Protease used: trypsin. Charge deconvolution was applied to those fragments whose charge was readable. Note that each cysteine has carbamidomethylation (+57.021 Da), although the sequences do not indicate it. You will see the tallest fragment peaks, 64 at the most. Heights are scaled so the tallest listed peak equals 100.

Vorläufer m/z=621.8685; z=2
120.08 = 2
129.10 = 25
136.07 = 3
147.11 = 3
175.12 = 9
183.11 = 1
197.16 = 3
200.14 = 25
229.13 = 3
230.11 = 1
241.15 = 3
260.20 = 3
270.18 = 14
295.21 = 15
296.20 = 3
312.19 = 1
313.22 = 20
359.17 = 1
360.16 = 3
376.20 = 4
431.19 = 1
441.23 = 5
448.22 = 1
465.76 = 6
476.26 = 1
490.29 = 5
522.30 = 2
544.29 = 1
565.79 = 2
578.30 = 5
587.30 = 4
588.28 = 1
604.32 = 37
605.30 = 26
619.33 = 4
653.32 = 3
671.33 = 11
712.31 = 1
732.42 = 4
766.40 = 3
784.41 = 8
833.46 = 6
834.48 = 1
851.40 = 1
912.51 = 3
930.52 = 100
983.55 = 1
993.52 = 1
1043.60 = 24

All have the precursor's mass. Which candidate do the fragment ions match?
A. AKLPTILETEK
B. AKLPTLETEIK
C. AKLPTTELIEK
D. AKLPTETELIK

AKLPTLETEIK, option B.

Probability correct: 0.99
Explained peaks: {"129.10": "y1-H2O", "147.11": "y1", "183.11": "b2-NH3", "200.14": "b2", "260.20": "y2", "295.21": "b3-H2O", "296.20": "b3-NH3", "312.19": "int LPT", "313.22": "b3", "441.23": "int PTLE", "465.76": "y8^2+", "490.29": "y4", "522.30": "y9^2+", "619.33": "y5", "671.33": "int PTLETE", "732.42": "y6", "833.46": "y7", "912.51": "y8-H2O", "930.52": "y8", "983.55": "b9", "1043.60": "y9"}